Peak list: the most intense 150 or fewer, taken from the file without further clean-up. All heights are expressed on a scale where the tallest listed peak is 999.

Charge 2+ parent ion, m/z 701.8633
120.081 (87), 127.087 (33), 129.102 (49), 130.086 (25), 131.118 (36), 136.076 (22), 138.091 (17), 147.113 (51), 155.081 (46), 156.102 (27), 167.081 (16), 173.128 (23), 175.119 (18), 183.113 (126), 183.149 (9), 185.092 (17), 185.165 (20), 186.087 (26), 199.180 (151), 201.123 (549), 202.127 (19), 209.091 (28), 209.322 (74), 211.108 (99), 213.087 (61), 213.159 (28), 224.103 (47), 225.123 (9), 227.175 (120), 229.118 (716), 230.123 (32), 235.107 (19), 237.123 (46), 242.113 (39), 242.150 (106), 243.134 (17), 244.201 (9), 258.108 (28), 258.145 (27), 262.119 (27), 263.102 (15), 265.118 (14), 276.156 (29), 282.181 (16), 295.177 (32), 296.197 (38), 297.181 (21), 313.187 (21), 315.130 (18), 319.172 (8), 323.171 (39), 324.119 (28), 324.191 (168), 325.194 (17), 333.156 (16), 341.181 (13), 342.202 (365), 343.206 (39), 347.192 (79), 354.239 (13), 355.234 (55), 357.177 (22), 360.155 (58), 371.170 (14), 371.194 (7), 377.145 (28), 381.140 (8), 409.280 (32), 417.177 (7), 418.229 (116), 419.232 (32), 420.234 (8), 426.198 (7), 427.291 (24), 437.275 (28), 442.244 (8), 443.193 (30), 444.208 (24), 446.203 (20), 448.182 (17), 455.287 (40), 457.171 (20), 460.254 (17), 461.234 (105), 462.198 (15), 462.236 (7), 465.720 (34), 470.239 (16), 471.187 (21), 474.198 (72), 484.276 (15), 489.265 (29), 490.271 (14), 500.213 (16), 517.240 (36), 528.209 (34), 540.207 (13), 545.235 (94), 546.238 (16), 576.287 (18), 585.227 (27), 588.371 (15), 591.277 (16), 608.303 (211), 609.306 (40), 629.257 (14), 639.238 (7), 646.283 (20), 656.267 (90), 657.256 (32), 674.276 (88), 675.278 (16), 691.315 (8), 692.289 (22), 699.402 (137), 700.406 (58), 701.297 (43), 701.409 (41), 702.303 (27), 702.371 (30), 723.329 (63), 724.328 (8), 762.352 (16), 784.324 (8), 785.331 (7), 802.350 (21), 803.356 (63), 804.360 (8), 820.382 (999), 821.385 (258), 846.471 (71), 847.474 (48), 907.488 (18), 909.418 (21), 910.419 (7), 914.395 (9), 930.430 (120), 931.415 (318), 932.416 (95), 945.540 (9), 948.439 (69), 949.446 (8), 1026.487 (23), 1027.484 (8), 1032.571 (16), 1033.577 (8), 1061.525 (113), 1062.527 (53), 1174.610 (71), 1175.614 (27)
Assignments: {"147.113": "y1 +K", "276.156": "y2 +E", "347.192": "y3 +A", "461.234": "y4 +N", "608.303": "y5 +F", "723.329": "y6 +D", "820.382": "y7 +P", "948.439": "y8 +Q", "1061.525": "y9 +L", "1174.610": "y10 +L", "229.118": "b2 +EV", "342.202": "b3 +L", "455.287": "b4 +L", "129.102": "y1-H2O", "130.086": "y1-NH3", "258.145": "y2-H2O", "444.208": "y4-NH3", "591.277": "y5-NH3", "803.356": "y7-NH3", "930.430": "y8-H2O", "931.415": "y8-NH3", "465.720": "y8-H2O(2+)", "211.108": "b2-H2O", "324.191": "b3-H2O", "437.275": "b4-H2O", "201.123": "a2", "427.291": "a4", "185.092": "int(PD-CO)", "185.165": "int(VL-CO)", "186.087": "int(NA)", "199.180": "int(LL-CO)", "213.087": "int(PD)", "213.159": "int(VL)", "227.175": "int(LL)", "235.107": "int(DF-CO)", "242.150": "int(LQ)", "262.119": "int(FN)", "263.102": "int(DF)", "315.130": "int(NAE)", "333.156": "int(FNA)", "355.234": "int(LLQ)", "360.155": "int(PDF)", "377.145": "int(DFN)", "448.182": "int(DFNA)", "462.198": "int(FNAE)", "474.198": "int(PDFN)", "545.235": "int(PDFNA)", "674.276": "int(PDFNAE)", "120.081": "imm F", "202.127": "a2+i", "230.123": "b2+i", "325.194": "b3-H2O+i", "343.206": "b3+i", "462.236": "y4+i", "546.238": "int(PDFNA)+i", "609.306": "y5+i", "675.278": "int(PDFNAE)+i", "724.328": "y6+i", "804.360": "y7-NH3+i", "821.385": "y7+i", "932.416": "y8-NH3+i", "949.446": "y8+i", "1062.527": "y9+i", "1175.614": "y10+i"}
Likeliest peptide: EVLLQPDFNAEK
Reliability: confident, 99%
Elemental formula: C63H99N15O21; Precursor mass error: -1.4 ppm; Intensity explained: 73%; Backbone bonds with an ion: 10 of 11; Protein match: Lipocalin-15 (LCN15, Q6UWW0); Precursor neutral mass: 1401.712 Da; Termini: one end was not made by the enzyme

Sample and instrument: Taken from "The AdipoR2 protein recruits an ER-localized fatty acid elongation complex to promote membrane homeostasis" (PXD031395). The study covers Caenorhabditis elegans and Homo sapiens. Sample details: strain: HEK293; material: cells; extract: anti-HA immunoprecipitate; method: Q Exactive HF, HCD. Cleavage enzyme: trypsin. The method of fragmentation was HCD.